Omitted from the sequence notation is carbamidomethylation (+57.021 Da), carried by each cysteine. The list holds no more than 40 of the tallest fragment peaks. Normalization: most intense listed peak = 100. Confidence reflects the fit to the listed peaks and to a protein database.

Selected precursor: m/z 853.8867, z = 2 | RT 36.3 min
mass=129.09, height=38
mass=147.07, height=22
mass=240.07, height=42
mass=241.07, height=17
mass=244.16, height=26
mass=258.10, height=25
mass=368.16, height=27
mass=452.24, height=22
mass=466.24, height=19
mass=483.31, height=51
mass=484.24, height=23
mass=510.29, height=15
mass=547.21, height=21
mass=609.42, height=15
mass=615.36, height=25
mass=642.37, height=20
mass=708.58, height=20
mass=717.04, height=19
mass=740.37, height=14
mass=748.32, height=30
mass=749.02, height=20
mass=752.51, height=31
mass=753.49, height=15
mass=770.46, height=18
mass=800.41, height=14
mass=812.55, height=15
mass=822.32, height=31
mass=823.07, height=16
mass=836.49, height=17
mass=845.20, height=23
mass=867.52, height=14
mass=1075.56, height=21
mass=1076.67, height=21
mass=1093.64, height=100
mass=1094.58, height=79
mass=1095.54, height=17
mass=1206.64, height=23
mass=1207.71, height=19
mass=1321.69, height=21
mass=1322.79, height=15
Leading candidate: EQQDLPEDHYGTFK
Conf.: 99%
Chemical formula: C75H107N19O27 | Bonds covered: 9 of 13 | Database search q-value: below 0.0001 | Precursor neutral mass: 1705.759 Da
Peak assignments:
129.09  y1-18
147.07  y1
240.07  b2-18
258.10  b2
368.16  b3-18
452.24  y4
483.31  b4-18
547.21  y9^2 or b9^2
615.36  y5
752.51  y6
753.49  y6 13C
822.32  b7-18
845.20  prec-18^2
867.52  y7
1075.56  b9-17 or y9-18
1093.64  y9
1094.58  y9 13C
1206.64  y10
1207.71  y10 13C
1321.69  y11
1322.79  y11 13C

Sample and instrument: organism=Toxoplasma gondii. The protease used was trypsin. Spectrometer: Orbitrap Eclipse. Fragment m/z values are accurate only to about 0.5.